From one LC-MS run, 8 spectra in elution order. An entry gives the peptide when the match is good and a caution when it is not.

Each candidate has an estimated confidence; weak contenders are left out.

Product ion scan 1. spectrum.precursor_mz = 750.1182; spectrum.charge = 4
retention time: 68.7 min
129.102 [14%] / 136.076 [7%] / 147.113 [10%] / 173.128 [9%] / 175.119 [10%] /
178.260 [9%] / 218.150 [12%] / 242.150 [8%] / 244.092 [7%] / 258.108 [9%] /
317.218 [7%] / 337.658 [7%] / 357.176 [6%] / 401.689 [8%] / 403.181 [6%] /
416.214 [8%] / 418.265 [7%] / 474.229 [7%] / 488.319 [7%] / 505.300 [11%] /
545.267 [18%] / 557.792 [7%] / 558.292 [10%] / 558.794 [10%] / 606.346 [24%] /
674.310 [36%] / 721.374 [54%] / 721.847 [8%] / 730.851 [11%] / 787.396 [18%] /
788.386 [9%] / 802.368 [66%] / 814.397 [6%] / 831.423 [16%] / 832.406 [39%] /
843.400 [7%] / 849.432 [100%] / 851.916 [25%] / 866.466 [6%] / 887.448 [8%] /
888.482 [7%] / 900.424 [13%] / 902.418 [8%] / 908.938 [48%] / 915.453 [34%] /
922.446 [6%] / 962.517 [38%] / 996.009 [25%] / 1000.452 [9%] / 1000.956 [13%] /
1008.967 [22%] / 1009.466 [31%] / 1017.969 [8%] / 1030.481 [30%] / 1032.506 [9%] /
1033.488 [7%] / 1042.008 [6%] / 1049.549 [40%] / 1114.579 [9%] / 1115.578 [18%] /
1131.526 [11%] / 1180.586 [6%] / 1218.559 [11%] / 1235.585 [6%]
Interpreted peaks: 849.432 y8; 802.368 b7; 721.374 y7; 908.938 b16^2; 1049.549 y10; 832.406 y8-NH3; 962.517 y9; 674.310 b6; 915.453 b8; 1009.466 b18-NH3^2; 1030.481 b9; 851.916 b15^2; 606.346 y6; 1008.967 b18-H2O^2; 787.396 b14^2; 545.267 b5; 831.423 y8-H2O; 129.102 y1-H2O; 900.424 b16-NH3^2; 218.150 y2; 1131.526 b10; 1218.559 b11; 730.851 b13^2; 505.300 y5; 147.113 y1; 258.108 internal-EQ; 721.847 b13-H2O^2; 416.214 y8-H2O^2; 1017.969 b18^2; 401.689 b7^2; 242.150 internal-QI; 843.400 b15-NH3^2; 474.229 b4; 418.265 y4; 317.218 y3; 337.658 b6^2; 244.092 internal-EN; 1180.586 y11; 357.176 internal-QID
ID: TRSEAEQIDTSKNLENMSIQDTSTVAK picked at isotope +1 - 99%
Formula: C121H206N36O50S
Share of listed intensity explained: 79%
From protein: Condensin complex subunit 3 (YCG1, Q06680)
Measured neutral mass: 2996.444 Da (M+1 peak)

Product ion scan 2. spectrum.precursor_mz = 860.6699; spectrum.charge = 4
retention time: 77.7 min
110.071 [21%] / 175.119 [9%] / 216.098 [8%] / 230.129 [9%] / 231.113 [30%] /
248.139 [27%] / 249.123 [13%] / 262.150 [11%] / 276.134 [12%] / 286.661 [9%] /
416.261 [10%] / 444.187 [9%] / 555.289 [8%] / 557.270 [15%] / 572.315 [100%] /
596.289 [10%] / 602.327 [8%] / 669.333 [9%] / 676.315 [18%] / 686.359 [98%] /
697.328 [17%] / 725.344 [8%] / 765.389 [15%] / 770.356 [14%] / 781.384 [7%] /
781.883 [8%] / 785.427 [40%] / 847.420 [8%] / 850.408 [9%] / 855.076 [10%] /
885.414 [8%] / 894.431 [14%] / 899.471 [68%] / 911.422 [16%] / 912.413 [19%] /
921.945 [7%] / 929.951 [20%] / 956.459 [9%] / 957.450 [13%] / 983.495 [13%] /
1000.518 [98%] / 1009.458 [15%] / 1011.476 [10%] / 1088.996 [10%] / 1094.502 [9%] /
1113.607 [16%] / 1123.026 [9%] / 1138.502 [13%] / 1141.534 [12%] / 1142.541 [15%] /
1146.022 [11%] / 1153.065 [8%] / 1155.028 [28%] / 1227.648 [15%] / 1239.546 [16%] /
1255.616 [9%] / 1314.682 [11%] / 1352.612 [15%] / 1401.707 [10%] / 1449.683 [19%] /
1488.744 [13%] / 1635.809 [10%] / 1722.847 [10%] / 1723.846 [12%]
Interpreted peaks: 572.315 y5; 686.359 y6; 1000.518 y9; 899.471 y8; 785.427 y7; 1155.028 b22-NH3^2; 248.139 a2; 110.071 Imm-H; 912.413 b8-NH3; 676.315 b13-H2O^2; 911.422 b8-H2O; 1113.607 y10; 1009.458 b9-NH3; 557.270 b5-NH3; 1352.612 b13-NH3; 1227.648 y11; 983.495 y9-NH3; 1488.744 y14; 1723.846 y16 M+1; 276.134 b2; 262.150 y2; 1314.682 y12; 1722.847 y16; 1401.707 y13; 1635.809 y15; 175.119 y1; 850.408 b16-NH3^2; 669.333 y6-NH3; 286.661 y5^2; 956.459 b27^3; 444.187 b4-NH3; 1255.616 y24^2; 555.289 y5-NH3; 216.098 internal-TN; 781.883 b15-NH3^2; 885.414 b25^3; 921.945 y17-NH3^2; 781.384 b15-H2O^2
ID: QFANLM(ox)AHPNSAAPIHSFSSSNITNVNPNVSR picked at isotope +1 - 95%
Formula: C147H228N46O48S
Share of listed intensity explained: 71%
From protein: Suppressor protein MPT5 (MPT5, P39016)
Measured neutral mass: 3438.650 Da (M+1 peak)

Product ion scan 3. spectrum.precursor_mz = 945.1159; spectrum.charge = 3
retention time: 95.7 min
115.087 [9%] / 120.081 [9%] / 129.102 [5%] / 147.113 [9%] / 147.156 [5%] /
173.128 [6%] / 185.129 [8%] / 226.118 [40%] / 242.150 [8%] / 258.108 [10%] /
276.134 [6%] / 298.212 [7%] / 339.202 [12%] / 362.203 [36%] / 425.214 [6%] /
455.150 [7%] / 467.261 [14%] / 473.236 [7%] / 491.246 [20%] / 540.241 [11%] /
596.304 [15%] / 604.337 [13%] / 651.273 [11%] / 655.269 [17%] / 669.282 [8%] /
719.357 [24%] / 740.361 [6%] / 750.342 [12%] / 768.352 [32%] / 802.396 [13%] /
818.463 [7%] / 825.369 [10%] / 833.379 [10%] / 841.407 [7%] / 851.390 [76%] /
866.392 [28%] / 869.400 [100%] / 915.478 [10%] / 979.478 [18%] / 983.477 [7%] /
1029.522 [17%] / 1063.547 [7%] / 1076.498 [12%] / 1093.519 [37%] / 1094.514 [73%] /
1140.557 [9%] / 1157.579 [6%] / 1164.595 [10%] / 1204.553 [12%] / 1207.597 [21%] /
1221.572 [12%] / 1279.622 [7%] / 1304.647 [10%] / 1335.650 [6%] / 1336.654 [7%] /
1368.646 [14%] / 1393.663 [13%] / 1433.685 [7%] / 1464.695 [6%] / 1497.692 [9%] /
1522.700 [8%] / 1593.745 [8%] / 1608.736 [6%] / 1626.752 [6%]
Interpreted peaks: 869.400 b8; 851.390 b8-H2O; 1094.514 b10; 226.118 internal-PQ; 1093.519 y9; 362.203 y3; 768.352 b7; 866.392 y7; 719.357 y6; 1207.597 b11; 491.246 y4; 979.478 y8; 1029.522 y9-CH4SO; 655.269 b6; 596.304 internal-PQIQE; 1368.646 y11; 467.261 internal-PQIQ; 802.396 y7-CH4SO; 1221.572 y10; 339.202 internal-PQI; 750.342 b7-H2O; 1076.498 b10-H2O; 540.241 b5; 1304.647 y11-CH4SO; 915.478 y8-CH4SO; 258.108 internal-QE; 147.113 y1; 1497.692 y12; 120.081 Imm-F; 242.150 internal-QI; 1593.745 b14-H2O; 841.407 a8; 1336.654 b12 M+1; 1433.685 y12-CH4SO; 455.150 internal-SHDD; 473.236 y4-H2O; 740.361 a7; 1464.695 b13; 1335.650 b12; 276.134 internal-FQ; 1157.579 y10-CH4SO; 425.214 b4; 173.128 a2; 129.102 y1-H2O
ID: TVSHDDLTPQIQEFQNLM(ox)DLESQK picked at isotope +1 - 99%
Formula: C120H190N32O45S
Share of listed intensity explained: 83%
From protein: Shugoshin (SGO1, Q08490)
Measured neutral mass: 2832.326 Da (M+1 peak)

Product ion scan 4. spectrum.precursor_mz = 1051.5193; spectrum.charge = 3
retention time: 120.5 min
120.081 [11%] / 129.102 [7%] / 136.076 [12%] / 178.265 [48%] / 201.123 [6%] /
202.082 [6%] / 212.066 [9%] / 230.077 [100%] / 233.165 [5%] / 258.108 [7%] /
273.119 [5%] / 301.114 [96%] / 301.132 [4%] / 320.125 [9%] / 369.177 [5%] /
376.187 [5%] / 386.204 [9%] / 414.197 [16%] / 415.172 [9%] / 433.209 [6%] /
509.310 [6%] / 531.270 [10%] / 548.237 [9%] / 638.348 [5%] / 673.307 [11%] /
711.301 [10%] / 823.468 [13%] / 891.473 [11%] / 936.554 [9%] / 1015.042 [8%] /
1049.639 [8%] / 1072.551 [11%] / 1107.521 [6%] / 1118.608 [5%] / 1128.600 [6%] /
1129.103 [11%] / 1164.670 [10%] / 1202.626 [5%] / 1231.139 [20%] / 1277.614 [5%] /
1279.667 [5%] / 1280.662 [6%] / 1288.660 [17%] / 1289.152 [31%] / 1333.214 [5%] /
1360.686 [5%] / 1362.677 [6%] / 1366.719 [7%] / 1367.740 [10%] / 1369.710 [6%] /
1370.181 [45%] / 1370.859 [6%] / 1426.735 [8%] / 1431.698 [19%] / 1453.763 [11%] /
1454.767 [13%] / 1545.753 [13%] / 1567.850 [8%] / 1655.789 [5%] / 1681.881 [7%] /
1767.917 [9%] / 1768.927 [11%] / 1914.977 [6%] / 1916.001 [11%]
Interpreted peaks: 230.077 b2; 301.114 b3; 1231.139 y22^2; 414.197 b4; 1454.767 y13 M+1; 823.468 y7; 136.076 Imm-Y; 1129.103 y20^2; 120.081 Imm-F; 1916.001 y17; 1072.551 y19^2; 1453.763 y13; 673.307 b6-H2O; 1768.927 y16; 1164.670 y10; 212.066 b2-H2O; 936.554 y8; 386.204 a4; 1049.639 y9; 1015.042 y18^2; 1366.719 y12; 129.102 y1-H2O; 1681.881 y15; 201.123 internal-LS; 1280.662 y11 M+1; 202.082 a2; 1369.710 y24^2; 433.209 internal-GFID; 509.310 y4; 273.119 a3; 638.348 y5; 1202.626 y21^2; 1360.686 y24-H2O^2; 376.187 internal-FID; 1279.667 y11
ID: DNAIYNGFIDIFSN(deam)LSSDDLLGKESFKK picked at isotope +1 - 75%; DNAIYN(deam)GFIDIFSNLSSDDLLGKESFKK picked at isotope +1 - 10%
From protein: Condensin complex subunit 1 (YCS4, Q06156)
Measured neutral mass: 3151.536 Da (M+1 peak)

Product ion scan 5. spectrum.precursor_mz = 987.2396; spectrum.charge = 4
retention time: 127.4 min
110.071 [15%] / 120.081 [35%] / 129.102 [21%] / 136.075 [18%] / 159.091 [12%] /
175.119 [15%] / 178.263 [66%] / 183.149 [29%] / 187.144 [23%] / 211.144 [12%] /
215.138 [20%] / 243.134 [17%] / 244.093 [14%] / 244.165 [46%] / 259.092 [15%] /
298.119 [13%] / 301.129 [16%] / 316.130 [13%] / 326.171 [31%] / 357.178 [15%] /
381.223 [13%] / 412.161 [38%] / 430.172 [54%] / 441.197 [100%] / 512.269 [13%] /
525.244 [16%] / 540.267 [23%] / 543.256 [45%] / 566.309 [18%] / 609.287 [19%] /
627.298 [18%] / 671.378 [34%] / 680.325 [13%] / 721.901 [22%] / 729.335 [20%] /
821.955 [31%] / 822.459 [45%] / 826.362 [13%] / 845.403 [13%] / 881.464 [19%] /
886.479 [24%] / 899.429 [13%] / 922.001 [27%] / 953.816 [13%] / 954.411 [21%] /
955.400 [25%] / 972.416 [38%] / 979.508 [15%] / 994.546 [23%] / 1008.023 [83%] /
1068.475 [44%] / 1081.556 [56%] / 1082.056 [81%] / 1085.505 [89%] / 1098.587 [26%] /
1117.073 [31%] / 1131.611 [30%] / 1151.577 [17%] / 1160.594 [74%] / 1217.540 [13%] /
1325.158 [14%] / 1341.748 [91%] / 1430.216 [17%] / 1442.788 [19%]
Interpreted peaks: 441.197 internal-PIDD; 1341.748 y12; 1085.505 b8; 1008.023 y19^2; 1082.056 y20^2 M+1; 1160.594 y22^2; 1081.556 y20^2; 430.172 b3; 244.165 y2; 822.459 y15^2 M+1; 543.256 b4; 1068.475 b8-NH3; 412.161 b3-H2O; 972.416 b7; 120.081 Imm-F; 671.378 y12^2; 326.171 internal-PID; 1117.073 y21^2; 821.955 y15^2; 1131.611 y10; 183.149 internal-IP-CO; 922.001 y17^2; 955.400 b7-NH3; 886.479 y16^2; 540.267 internal-PIDDV; 994.546 y9; 187.144 internal-LT-CO; 721.901 y13^2; 954.411 b7-H2O; 129.102 y1-H2O; 215.138 internal-LT; 729.335 b5; 881.464 y8; 1442.788 y13; 566.309 y10^2; 627.298 internal-PIDDVS; 243.134 internal-EI; 1151.577 y22-H2O^2; 1430.216 y27^2; 525.244 b4-H2O; 301.129 internal-WN; 110.071 Imm-H; 357.178 internal-NEI; 979.508 y18^2; 244.093 internal-NE; 1325.158 y25^2; 316.130 b2; 381.223 y3; 826.362 b6-NH3; 953.816 y27^3; 298.119 b2-H2O; 159.091 Imm-W; 211.144 internal-IP
ID: EWNIWNEIPIDDVSAFGDAESLTPLHLC(cam)VLGAHPK picked at isotope +2 - 99%
Formula: C179H267N45O54S
Share of listed intensity explained: 88%
From protein: Glycerophosphocholine phosphodiesterase GDE1 (GDE1, Q02979)
Measured neutral mass: 3944.929 Da (M+2 peak)

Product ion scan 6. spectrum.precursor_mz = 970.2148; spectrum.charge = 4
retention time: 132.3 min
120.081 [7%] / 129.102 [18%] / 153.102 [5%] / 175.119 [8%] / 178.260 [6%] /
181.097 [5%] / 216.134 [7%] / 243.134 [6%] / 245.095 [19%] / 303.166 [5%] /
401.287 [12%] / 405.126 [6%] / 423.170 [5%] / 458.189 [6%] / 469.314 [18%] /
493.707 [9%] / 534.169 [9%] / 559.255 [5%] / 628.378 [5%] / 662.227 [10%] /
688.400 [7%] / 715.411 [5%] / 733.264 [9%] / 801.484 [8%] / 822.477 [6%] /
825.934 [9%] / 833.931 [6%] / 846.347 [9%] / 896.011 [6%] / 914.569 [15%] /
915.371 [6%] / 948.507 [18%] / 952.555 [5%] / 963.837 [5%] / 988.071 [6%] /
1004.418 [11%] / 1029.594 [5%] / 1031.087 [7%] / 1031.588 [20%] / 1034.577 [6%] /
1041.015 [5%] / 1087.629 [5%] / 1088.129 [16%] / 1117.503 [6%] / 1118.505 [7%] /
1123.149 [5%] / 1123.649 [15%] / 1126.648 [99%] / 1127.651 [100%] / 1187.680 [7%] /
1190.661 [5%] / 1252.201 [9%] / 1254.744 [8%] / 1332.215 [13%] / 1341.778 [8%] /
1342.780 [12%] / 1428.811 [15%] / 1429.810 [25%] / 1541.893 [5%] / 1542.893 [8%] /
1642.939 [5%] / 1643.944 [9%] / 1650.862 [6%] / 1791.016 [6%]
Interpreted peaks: 469.314 y4; 129.102 y1-H2O; 825.934 y15^2; 120.081 Imm-F; 1650.862 y15; 1034.577 y9; 915.371 b7; 1190.661 y11; 423.170 b3; 1041.015 y19^2
ID: MYQMITM(ox)GGNAELELVDSLDPFSEGVTFSVMPPKK - 35%; MYQM(ox)ITMGGNAELELVDSLDPFSEGVTFSVMPPKK - 20%; anything else - 45%
Same sequence; the site is what is uncertain.
Measured neutral mass: 3876.830 Da

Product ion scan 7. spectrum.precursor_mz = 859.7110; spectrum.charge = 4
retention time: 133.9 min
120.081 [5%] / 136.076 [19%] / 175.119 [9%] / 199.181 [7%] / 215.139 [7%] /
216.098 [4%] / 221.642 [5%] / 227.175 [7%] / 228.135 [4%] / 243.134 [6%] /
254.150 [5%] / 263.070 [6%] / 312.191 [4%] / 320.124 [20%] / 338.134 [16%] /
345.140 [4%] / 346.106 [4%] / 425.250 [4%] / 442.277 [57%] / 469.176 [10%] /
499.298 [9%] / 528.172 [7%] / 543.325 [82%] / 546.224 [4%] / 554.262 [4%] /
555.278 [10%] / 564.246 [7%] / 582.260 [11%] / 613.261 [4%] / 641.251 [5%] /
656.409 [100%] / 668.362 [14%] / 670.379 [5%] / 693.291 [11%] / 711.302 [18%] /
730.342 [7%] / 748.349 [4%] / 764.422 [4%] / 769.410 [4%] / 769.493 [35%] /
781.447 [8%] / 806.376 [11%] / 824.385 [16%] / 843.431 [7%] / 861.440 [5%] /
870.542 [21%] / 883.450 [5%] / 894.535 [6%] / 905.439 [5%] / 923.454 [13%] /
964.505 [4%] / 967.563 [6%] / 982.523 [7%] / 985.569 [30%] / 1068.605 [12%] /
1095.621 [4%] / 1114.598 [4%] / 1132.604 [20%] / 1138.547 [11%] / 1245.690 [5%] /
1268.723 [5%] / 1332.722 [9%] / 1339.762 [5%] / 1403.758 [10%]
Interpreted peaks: 656.409 y6; 543.325 y5; 442.277 y4; 769.493 y7; 985.569 y9; 870.542 y8; 1132.604 y10; 320.124 b3-H2O; 136.076 Imm-Y; 711.302 b6; 338.134 b3; 824.385 b7; 668.362 internal-PLTENI; 923.454 b8; 1068.605 y10-CH4SO; 582.260 b5; 806.376 b7-H2O; 693.291 b6-H2O; 1138.547 b10; 555.278 internal-PLTEN; 469.176 b4; 1403.758 y13; 175.119 y1; 1332.722 y12; 199.181 internal-IL-CO; 564.246 b5-H2O; 227.175 internal-IL; 215.139 internal-LT; 263.070 internal-M(ox)D; 243.134 internal-LE; 967.563 y9-H2O; 1339.762 y13-CH4SO; 905.439 b8-H2O; 221.642 y4^2; 1268.723 y12-CH4SO; 1245.690 y11; 1114.598 y10-H2O; 554.262 a5; 216.098 internal-NT; 425.250 y4-NH3; 228.135 internal-NI; 345.140 internal-TEN; 312.191 internal-TPL
ID: SSYMLELVNTPLTENILIASLM(ox)DTLITPAVR picked at isotope +1 - 98%
Formula: C152H256N36O49S2
Share of listed intensity explained: 85%
From protein: Condensin complex subunit 3 (YCG1, Q06680)
Measured neutral mass: 3434.815 Da (M+1 peak)

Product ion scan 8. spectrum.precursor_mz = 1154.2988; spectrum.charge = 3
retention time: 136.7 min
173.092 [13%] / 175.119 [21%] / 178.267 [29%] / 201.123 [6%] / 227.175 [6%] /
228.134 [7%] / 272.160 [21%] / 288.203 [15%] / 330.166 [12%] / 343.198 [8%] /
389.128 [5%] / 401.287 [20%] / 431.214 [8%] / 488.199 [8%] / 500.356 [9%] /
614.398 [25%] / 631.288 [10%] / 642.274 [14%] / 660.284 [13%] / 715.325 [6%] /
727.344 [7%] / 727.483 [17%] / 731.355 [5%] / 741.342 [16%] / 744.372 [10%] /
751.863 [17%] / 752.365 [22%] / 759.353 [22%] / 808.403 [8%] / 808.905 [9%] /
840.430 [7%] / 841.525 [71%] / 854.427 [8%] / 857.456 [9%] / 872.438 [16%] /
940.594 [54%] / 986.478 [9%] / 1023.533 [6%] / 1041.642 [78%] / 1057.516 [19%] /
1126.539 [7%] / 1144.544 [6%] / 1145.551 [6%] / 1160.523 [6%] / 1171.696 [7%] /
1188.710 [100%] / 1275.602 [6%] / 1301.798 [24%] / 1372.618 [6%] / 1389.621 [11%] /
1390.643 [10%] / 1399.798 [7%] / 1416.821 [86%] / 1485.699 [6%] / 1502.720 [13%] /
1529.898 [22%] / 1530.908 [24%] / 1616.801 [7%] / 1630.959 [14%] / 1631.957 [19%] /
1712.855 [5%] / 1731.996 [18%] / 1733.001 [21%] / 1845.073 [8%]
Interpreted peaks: 1188.710 y10; 1416.821 y12; 1041.642 y9; 841.525 y7; 940.594 y8; 614.398 y5; 1301.798 y11; 1530.908 y13 M+1; 759.353 b8; 1529.898 y13; 1733.001 y15 M+1; 175.119 y1; 272.160 b3; 401.287 y3; 1057.516 b11; 1631.957 y14 M+1; 1731.996 y15; 727.483 y6; 741.342 b8-H2O; 872.438 b9; 288.203 y2; 642.274 b7-H2O; 1630.959 y14; 660.284 b7; 173.092 b2; 1502.720 b15; 330.166 internal-TID; 1389.621 b14; 986.478 b10; 500.356 y4; 1845.073 y16; 343.198 b4; 854.427 b9-H2O; 431.214 internal-TTID; 1399.798 y12-NH3; 1126.539 b12-H2O; 228.134 internal-IN; 1145.551 b12 M+1; 227.175 internal-IL; 201.123 internal-TV; 1485.699 b15-NH3; 1144.544 b12; 389.128 internal-ASDD; 731.355 a8
ID: TAVASDDVINASMNILLTTIDIFTVNLNVLIR picked at isotope +1 - 99%
Formula: C153H259N39O49S
Share of listed intensity explained: 82%
From protein: Suppressor protein MPT5 (MPT5, P39016)
Measured neutral mass: 3459.875 Da (M+1 peak)

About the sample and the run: The specimen is from Saccharomyces cerevisiae. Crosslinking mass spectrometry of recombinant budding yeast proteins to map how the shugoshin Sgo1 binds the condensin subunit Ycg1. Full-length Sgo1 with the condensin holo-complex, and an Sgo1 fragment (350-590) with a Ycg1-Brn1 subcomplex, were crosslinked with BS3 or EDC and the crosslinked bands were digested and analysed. Recorded for this sample: material: recombinant full-length Sgo1 with condensin holo-complex; treatment: BS3 crosslinking; extract: gel band, GluC then trypsin digest. The sample was digested using trypsin. These spectra were measured on Orbitrap Fusion Lumos.